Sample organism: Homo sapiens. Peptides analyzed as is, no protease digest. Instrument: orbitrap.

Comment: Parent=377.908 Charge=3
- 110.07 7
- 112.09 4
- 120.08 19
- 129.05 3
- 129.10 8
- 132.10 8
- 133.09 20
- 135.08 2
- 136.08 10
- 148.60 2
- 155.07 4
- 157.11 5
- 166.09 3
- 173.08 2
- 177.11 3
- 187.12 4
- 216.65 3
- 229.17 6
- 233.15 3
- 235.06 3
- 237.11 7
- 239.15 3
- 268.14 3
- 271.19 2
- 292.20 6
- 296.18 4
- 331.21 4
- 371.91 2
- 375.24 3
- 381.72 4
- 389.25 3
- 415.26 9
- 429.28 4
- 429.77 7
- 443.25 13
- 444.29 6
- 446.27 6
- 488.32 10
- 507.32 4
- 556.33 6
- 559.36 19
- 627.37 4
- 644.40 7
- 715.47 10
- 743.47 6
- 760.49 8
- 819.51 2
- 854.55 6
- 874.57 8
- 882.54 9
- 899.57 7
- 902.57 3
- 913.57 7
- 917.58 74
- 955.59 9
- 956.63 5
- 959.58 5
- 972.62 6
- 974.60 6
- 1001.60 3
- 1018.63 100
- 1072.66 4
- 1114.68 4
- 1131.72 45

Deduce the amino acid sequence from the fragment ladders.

Precursor neutral mass is 1130.702 Da (m/z 377.908, charge state 3+).

y ions, from the C-terminus, starting at water plus a proton (19.018):
y1 132.10: +113.08 = L/I
y2 233.15: +101.05 = T
y3 389.25: +156.10 = R
y4 488.32: +99.07 = V
y5 559.36: +71.04 = A
y7 819.51: +260.15 = possibly F + L/I
MH+ minus the last y ion: 312.20 = tentatively R + R

b series | from N-terminus | start H+ (1.007):
b? 644.40: +643.39 = residues not identified by this step
b? 743.47: +99.07 = V
b? 899.57: +156.10 = R
Step from the last b ion to MH+ less water: 214.13 = possibly L/I + T

From these steps alone: <gap 312.20><gap 260.15>AVRTL. L = Leu or Ile.

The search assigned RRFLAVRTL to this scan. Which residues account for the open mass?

RR weighs 312.202, for the gap of 312.20.
FL weighs 260.152, for the gap of 260.15.
The whole peptide comes to 1130.704 Da, against 1130.702 measured.

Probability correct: 0.99
Peak annotations: 112.09 immonium R-NH3; 120.08 immonium F; 132.10 y1; 148.60 b2-NH3++; 157.11 b2++; 233.15 y2; 296.18 b2-NH3; 371.91 precursor-H2O+++; 389.25 y3; 443.25 b3-NH3; 488.32 y4; 556.33 b4-NH3; 559.36 y5; 627.37 b5-NH3; 644.40 b5; 715.47 a6; 743.47 b6; 819.51 y7; 882.54 b7-NH3; 899.57 b7